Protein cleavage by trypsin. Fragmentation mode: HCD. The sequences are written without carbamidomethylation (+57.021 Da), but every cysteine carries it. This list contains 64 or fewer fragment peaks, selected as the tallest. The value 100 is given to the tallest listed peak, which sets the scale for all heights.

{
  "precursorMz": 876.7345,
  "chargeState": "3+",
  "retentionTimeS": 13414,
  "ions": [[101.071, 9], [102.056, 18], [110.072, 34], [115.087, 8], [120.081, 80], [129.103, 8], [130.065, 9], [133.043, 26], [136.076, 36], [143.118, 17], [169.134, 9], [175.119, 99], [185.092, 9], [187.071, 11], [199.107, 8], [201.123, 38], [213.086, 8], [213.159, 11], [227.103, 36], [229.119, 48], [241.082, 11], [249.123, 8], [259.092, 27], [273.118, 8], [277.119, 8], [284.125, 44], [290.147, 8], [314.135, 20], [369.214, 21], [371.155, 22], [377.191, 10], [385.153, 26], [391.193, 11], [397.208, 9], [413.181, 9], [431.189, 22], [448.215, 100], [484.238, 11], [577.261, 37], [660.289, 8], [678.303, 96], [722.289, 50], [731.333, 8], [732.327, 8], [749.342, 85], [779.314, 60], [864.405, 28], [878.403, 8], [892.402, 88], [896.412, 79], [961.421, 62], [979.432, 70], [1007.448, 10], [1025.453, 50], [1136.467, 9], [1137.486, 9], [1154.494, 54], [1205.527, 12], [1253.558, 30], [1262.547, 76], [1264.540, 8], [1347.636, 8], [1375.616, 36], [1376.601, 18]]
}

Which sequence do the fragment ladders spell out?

The neutral mass calculated from the precursor m/z 876.7345 and charge 3+ is 2627.182 Da.

y series, read from the C-terminus, beginning at water plus a proton (19.018):
y1 175.119: +156.101 = R
y2 290.147: +115.028 = D
y3 391.193: +101.046 = T
y4 448.215: +57.022 = G
y5 577.261: +129.046 = E
y6 678.303: +101.042 = T
y7 749.342: +71.039 = A
y8 896.412: +147.070 = F
y9 1025.453: +129.041 = E
y10 1154.494: +129.041 = E
y11 1253.558: +99.064 = V
MH+ exceeds the last y ion by 1374.63, corresponding to a stretch that the mass alone does not identify

Reading from the N-terminal end, the b series starts at a proton (1.007):
b ion 385.153: +384.146 = a stretch that the mass alone does not identify
b ion 722.289: +337.136 = a stretch that the mass alone does not identify
b ion 779.314: +57.025 = G
b ion 892.402: +113.088 = L/I
b ion 979.432: +87.030 = S
b ion 1205.527: +226.095 = a gap (could be E + P, in either order)
b ion 1262.547: +57.020 = G
b ion 1375.616: +113.069 = L/I

Combined: {384.146}{337.136}GLS{226.095}GLVEEFATEGTDR. These steps give only the mass of each gap. Any L could be I.

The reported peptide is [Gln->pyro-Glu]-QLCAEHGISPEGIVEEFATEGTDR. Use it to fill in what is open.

The gap of 384.146 is [Gln->pyro-Glu]-QLC[Carbamidomethyl], calculated 384.147.
The gap of 337.136 is AEH, calculated 337.139.
The gap of 226.095 is PE, calculated 226.095.
Peptide mass: 2627.181 Da (calculated).

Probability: 99%
Annotated peaks:
mz,ion
101.071,immonium Q
102.056,immonium E
110.072,immonium H
120.081,immonium F
133.043,immonium C(cam)
175.119,y1
185.092,SP internal
187.071,EG internal
199.107,PE-CO internal
201.123,IS internal
213.159,IV internal
227.103,PE internal
229.119,VE internal
241.082,EE-H2O internal
249.123,EF-CO internal
259.092,EE internal
273.118,y2-NH3
277.119,EF internal
284.125,PEG internal
290.147,y2
314.135,SPE internal
371.155,SPEG internal
385.153,b3
391.193,y3
397.208,PEGI internal
431.189,y4-NH3
448.215,y4
577.261,y5
660.289,y6-H2O
678.303,y6
722.289,b6
731.333,y7-H2O
749.342,y7
779.314,b7
864.405,a8
878.403,y8-H2O
892.402,b8
896.412,y8
961.421,b9-H2O
979.432,b9
1007.448,y9-H2O
1025.453,y9
1154.494,y10
1205.527,b11
1253.558,y11
1262.547,b12
1347.636,a13
1375.616,b13